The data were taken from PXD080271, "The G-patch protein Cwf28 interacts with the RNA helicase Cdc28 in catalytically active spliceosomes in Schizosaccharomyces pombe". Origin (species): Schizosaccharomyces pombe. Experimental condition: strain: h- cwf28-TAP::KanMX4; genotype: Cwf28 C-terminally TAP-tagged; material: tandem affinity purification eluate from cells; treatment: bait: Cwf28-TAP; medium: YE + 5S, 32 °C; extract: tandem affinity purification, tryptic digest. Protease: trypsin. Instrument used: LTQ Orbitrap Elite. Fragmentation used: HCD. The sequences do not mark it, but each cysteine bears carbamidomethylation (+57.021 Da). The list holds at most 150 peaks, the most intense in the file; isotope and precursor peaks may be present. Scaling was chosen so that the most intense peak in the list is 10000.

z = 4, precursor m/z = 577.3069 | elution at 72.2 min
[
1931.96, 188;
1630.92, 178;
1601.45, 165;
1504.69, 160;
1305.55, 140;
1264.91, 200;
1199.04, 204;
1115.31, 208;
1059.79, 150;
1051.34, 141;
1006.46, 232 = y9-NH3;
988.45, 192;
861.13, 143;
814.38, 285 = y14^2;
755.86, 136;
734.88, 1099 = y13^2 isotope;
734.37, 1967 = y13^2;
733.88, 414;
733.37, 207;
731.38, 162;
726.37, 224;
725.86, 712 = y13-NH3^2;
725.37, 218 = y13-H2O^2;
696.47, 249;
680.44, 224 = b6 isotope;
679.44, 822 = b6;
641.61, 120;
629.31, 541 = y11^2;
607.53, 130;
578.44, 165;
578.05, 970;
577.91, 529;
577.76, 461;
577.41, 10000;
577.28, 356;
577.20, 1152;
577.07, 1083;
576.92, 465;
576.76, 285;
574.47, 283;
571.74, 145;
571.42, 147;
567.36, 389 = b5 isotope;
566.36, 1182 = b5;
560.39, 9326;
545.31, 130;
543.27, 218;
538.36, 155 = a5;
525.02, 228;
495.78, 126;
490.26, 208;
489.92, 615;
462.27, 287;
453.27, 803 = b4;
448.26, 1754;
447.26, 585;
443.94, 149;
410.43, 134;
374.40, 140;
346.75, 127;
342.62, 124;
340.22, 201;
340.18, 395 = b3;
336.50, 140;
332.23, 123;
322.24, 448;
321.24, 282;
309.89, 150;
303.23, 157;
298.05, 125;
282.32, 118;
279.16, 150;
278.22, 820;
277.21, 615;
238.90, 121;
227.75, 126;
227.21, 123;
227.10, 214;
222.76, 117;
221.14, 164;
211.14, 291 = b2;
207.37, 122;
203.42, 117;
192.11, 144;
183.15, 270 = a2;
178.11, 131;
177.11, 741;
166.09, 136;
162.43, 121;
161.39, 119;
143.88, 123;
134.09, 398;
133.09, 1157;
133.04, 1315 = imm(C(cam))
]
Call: IPEIILCPIYANLPSELQAK + an aluminium ion in place of three protons (+23.958 Da) (site open)
How sure: 40%
Not ruled out: something else - 60%
Observed mass: 2305.198 Da